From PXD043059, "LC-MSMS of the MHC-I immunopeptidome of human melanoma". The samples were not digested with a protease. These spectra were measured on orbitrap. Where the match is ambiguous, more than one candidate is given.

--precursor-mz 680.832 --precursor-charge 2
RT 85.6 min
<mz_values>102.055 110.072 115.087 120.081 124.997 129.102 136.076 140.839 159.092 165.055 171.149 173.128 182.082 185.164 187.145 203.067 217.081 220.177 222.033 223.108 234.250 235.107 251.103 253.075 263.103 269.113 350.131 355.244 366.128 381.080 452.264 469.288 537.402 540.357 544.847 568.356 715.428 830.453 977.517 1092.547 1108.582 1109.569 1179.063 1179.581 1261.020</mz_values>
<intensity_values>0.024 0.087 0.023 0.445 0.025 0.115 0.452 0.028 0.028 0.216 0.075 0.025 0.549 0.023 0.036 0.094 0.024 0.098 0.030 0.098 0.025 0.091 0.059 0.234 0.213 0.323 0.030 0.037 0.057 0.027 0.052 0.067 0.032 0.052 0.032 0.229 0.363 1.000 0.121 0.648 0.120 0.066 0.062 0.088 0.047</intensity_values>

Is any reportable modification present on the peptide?
None to report.

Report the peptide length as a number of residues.
Peptide length = 11 residues.

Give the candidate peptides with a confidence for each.
VVRNVFDFDSY [near certain, 99%]

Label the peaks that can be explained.
ion	m/z
imm(F)	120.081
imm(Y)	136.076
a2	171.149
y1	182.082
internal-DS	203.067
internal-FD-28	235.107
y2-18	251.103
internal-FD	263.103
y2	269.113
b3	355.244
y3-18	366.128
b4-17	452.264
b4	469.288
b5	568.356
b6	715.428
b7	830.453
b8	977.517
b9	1092.547
b10	1179.581

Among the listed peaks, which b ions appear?
b3, b4, b5, b6, b7, b8, b9 and b10.

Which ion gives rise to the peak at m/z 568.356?
Peak m/z 568.356 -> b5: the first 5 residues (VVRNV), charge 1+.